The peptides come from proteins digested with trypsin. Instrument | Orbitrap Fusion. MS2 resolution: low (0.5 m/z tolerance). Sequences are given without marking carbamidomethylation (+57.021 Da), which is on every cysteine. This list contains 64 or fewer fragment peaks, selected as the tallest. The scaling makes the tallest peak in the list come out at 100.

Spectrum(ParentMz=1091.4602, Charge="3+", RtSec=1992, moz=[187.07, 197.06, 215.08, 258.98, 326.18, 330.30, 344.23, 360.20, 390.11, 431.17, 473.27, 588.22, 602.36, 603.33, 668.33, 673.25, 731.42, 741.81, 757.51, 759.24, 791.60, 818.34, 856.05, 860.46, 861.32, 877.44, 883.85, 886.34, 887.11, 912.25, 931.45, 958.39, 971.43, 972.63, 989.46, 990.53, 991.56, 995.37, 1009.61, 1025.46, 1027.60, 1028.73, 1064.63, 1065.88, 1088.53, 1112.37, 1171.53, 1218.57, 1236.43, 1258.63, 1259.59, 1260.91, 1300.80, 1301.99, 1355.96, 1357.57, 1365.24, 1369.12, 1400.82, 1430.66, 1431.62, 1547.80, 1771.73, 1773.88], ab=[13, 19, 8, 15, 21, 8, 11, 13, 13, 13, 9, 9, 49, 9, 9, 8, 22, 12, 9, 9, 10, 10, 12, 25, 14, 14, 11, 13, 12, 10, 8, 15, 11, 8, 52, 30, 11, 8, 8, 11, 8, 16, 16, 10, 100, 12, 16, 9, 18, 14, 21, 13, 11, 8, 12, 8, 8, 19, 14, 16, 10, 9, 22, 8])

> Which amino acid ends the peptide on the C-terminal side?
R, arginine.

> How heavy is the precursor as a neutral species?
The calculation (m/z − 1.00728) × 3 returns 3271.359 Da.

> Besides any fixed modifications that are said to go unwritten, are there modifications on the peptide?
Yes, report oxidation on M10.

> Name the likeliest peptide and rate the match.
{"ITEEAEEETM[+15.9949]NHAPEDGDGIVEEEPDNTR": "99%"}

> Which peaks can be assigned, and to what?
390.11: y3 | 602.36: y5 | 731.42: y6 | 860.46: y7 | 989.46: y8 | 1088.53: y9 | 1258.63: y11 | 1771.73: y16 | 886.34: y16++ | 1171.53: y21++ | 1236.43: y22++ | 1300.80: y23++ | 1365.24: y24++ | 1400.82: y25++ | 215.08: b2 | 344.23: b3 | 473.27: b4 | 673.25: b6 | 931.45: b8 | 877.44: y16-H2O++ | 326.18: b3-H2O | 1027.60: b19-H2O++ | 1430.66: y13 or b12 | 603.33: y5 isotope | 861.32: y7 isotope

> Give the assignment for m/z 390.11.
Identity of m/z 390.11: y3 - the last 3 residues (NTR), charge 1+.

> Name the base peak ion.
m/z 1088.53 is identified as y9, representing the last 9 residues (VEEEPDNTR), charge 1+.

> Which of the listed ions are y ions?
y3, y5, y6, y7, y8, y9, y11, y16, y21, y22, y23, y24 and y25.

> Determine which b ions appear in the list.
b2, b3, b4, b6 and b8.